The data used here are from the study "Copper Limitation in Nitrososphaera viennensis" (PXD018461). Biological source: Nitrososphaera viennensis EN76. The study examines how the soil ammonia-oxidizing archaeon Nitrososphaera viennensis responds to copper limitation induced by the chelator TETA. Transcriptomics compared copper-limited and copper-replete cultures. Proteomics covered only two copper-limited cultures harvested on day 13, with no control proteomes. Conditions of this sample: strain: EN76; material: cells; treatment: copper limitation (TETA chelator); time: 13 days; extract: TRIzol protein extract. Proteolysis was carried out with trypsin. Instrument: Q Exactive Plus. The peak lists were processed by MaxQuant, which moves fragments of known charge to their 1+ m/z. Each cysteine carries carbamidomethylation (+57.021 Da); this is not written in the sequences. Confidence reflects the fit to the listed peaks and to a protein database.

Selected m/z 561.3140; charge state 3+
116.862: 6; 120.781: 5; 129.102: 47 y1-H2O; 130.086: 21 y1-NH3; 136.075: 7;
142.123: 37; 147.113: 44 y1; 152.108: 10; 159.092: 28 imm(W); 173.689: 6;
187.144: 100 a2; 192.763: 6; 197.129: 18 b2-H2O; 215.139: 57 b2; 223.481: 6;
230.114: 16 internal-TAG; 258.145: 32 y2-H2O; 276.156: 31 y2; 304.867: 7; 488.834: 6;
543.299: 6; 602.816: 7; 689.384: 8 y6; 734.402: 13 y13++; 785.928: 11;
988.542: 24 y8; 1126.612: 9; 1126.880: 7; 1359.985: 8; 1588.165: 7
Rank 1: ITTAGIHWLNSIVEK - 90%
PTMs: none
Precursor error: +0.2 ppm
Matched intensity: 74%
Backbone bonds with an ion: 5 of 14
Source protein: Uncharacterized protein (NVIE_013300, A0A060HQW8)
Observed mass: 1680.920 Da